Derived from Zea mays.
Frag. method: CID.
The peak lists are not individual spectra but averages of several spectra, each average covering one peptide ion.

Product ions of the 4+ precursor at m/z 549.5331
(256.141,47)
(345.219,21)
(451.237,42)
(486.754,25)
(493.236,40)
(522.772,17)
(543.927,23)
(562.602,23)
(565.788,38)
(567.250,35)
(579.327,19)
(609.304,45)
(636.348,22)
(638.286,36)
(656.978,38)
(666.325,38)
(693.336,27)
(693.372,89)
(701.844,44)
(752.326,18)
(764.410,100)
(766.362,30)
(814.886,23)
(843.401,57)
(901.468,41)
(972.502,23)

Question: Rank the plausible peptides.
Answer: ILPWGPEANSSAAHAGGPHAVR [99%]

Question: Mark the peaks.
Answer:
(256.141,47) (none)
(345.219,21) (y3)
(451.237,42) (y9²⁺)
(486.754,25) (y10²⁺)
(493.236,40) (none)
(522.772,17) (none)
(543.927,23) (none)
(562.602,23) (y18³⁺)
(565.788,38) (y12²⁺)
(567.250,35) (internal-PWGPE)
(579.327,19) (y5)
(609.304,45) (y13²⁺)
(636.348,22) (y6)
(638.286,36) (internal-PWGPEA)
(656.978,38) (y20³⁺)
(666.325,38) (y14²⁺)
(693.336,27) (y15-NH3²⁺)
(693.372,89) (y7)
(701.844,44) (y15²⁺)
(752.326,18) (none)
(764.410,100) (y8)
(766.362,30) (y16²⁺)
(814.886,23) (y17²⁺)
(843.401,57) (y18²⁺)
(901.468,41) (y9)
(972.502,23) (y10)

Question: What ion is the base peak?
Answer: The ion at m/z 764.410 is y8, corresponding to the last 8 residues (AGGPHAVR), charge 1+.

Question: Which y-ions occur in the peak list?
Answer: y3, y5, y6, y7, y8, y9, y10, y12, y13, y14, y15, y16, y17, y18 and y20.

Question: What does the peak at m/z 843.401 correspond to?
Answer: The ion at m/z 843.401 is y18²⁺, corresponding to the last 18 residues (GPEANSSAAHAGGPHAVR), charge 2+.